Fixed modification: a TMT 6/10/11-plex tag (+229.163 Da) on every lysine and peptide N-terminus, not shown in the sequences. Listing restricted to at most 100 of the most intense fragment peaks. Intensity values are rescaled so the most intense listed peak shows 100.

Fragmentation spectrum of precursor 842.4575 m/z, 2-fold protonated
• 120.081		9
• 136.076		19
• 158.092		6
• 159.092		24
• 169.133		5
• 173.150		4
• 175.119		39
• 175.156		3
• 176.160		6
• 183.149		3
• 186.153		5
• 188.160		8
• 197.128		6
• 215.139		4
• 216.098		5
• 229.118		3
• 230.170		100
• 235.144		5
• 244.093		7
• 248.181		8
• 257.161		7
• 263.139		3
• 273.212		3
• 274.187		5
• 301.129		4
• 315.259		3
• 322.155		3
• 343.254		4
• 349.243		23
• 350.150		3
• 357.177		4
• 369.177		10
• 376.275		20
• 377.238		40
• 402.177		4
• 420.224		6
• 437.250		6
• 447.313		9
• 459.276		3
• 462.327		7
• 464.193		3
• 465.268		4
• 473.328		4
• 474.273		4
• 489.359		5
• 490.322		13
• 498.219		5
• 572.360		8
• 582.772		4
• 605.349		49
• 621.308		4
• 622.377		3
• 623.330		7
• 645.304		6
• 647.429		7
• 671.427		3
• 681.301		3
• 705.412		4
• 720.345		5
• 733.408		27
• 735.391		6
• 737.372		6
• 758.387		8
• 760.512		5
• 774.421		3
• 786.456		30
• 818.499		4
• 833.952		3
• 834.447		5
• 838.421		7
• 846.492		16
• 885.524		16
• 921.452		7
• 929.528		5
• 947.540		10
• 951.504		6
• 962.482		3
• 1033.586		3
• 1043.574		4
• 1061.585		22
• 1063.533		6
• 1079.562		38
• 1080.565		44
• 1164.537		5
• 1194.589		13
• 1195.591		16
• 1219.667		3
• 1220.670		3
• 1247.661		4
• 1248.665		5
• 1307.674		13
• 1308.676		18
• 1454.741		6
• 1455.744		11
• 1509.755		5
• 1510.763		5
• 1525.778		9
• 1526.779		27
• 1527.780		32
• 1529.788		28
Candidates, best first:
1) FIDQLTNWYVR, probability 0.99
PTMs: only the fixed ones
Error: +1.3 ppm
Explained intensity: 65%
Protein: Isoleucine--tRNA ligase, cytoplasmic (IleRS, Q8MSW0)
Protein positions: 742-752
Neutral mass: 1682.900 Da
Fragment matches: imm. F 120.08; imm. Y 136.08; y(1)-NH3 158.09; imm. W 159.09; y(1) 175.12; internal LT-H2O 197.13; internal LT 215.14; internal TN 216.10; internal ID 229.12; whole tag 230.17; internal YV-CO 235.14; internal DQ 244.09; y(2)-NH3 257.16; internal YV 263.14; y(2) 274.19; internal NW 301.13; internal WY-CO 322.16; a(1) 349.24; internal WY 350.15; internal IDQ 357.18; b(1) 377.24; internal TNW 402.18; y(3)-NH3 420.22; y(3) 437.25; a(2) 462.33; internal NWY 464.19; b(2) 490.32; b(3) 605.35; y(4) 623.33; a(4) 705.41; y(5)-NH3 720.35; b(4) 733.41; y(5) 737.37; a(5) 818.50; y(6) 838.42; b(5) 846.49; b(6)-H2O 929.53; b(6) 947.54; y(7) 951.50; a(7) 1033.59; b(7)-H2O 1043.57; b(7) 1061.59; y(8) 1079.56; y(8) 13C 1080.57; y(9) 1194.59; y(9) 13C 1195.59; a(8) 1219.67; a(8) 13C 1220.67; b(8) 1247.66; b(8) 13C 1248.67; y(10) 1307.67; y(10) 13C 1308.68

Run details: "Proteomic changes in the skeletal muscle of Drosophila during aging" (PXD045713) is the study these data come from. Taxon: Drosophila melanogaster. The sample: run type: fraction series; strain: w1118; material: thorax (skeletal muscle), male; mixed conditions: age 1 week and 8 weeks; fraction: 14. Protease: trypsin. Spectra were acquired by HCD fragmentation; the instrument was Orbitrap Fusion.